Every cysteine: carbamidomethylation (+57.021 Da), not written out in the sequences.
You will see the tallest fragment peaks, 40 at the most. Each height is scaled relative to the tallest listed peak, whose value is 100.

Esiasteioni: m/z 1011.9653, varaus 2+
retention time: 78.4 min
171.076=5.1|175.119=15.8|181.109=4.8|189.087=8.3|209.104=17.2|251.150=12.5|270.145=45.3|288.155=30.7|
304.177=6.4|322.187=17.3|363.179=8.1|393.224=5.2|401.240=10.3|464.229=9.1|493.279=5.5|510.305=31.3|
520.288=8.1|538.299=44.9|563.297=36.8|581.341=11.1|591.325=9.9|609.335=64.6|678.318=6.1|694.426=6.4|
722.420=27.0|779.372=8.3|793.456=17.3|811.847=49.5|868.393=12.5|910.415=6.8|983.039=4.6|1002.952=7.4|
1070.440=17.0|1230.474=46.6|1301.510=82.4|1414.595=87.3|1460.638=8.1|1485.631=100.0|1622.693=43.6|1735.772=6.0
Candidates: {"STVLHALACCMTDVTGMR": 0.99}
Mods: only the fixed ones; Chemical formula: C81H139N25O27S4; Monoisotopic mass: 2021.9155 Da; Explained intensity: 98%; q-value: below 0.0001; Protein: Medium-chain fatty acid--CoA ligase (alkK, Q1CYM5); Organism: Myxococcus xanthus; Measured neutral mass: 2021.916 Da
Labelled peaks: 175.119 [y1+], 363.179 [y3+], 464.229 [y4+], 563.297 [y5+], 678.318 [y6+], 779.372 [y7+], 910.415 [y8+], 1070.440 [y9+], 1230.474 [y10+], 1301.510 [y11+], 1414.595 [y12+], 1485.631 [y13+], 1622.693 [y14+], 811.847 [y14++], 1735.772 [y15+], 868.393 [y15++], 189.087 [b2+], 288.155 [b3+], 401.240 [b4+], 538.299 [b5+], 609.335 [b6+], 722.420 [b7+], 793.456 [b8+], 1460.638 [b13+], 171.076 [b2-H2O+], 270.145 [b3-H2O+], 520.288 [b5-H2O+], 591.325 [b6-H2O+], 510.305 [a5+], 581.341 [a6+], 694.426 [a7+], 1002.952 [p-H2O++], 181.109 [int. HA-CO], 209.104 [int. HA], 251.150 [int. LH], 322.187 [int. LHA], 393.224 [int. HALA]

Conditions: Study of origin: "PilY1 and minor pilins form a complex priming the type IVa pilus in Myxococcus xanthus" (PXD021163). The sample material stems from Myxococcus xanthus DK 1622. Conditions of this sample: strain: DK1622 derivative. enzyme=trypsin. Instrument = Q Exactive.